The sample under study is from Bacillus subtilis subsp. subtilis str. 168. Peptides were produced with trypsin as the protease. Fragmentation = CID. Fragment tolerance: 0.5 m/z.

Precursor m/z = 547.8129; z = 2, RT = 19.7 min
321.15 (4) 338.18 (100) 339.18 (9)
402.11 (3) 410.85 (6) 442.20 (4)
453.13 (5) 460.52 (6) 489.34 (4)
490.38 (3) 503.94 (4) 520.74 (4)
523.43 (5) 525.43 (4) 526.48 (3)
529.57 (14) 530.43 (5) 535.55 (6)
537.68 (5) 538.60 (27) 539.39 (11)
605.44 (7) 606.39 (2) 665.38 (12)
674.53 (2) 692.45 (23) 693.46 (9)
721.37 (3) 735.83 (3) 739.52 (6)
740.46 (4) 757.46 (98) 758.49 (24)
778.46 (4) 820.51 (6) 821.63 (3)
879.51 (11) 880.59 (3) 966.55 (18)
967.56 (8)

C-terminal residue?
R, that is, arginine.

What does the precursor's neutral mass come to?
In daltons, 1093.611, from (m/z − 1.00728) × 2.

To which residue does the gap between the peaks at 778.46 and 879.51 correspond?
Measured gap 101.05 versus residue mass 101.05: a match to threonine (T).

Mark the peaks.
  321.15 y2-NH3
  338.18 y2
  453.13 y3
  525.43 b5-H2O
  538.60 prec-H2O++
  665.38 y5
  739.52 b7-H2O
  757.46 b7
  758.49 b7 isotope
  778.46 y6
  879.51 y7
  880.59 y7 isotope
  966.55 y8
  967.56 y8 isotope

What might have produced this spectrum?
#1 KSTIIVDYR: very strong, 99%

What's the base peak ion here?
m/z 338.18 is due to y2, that is, the last 2 residues (YR), charge 1+.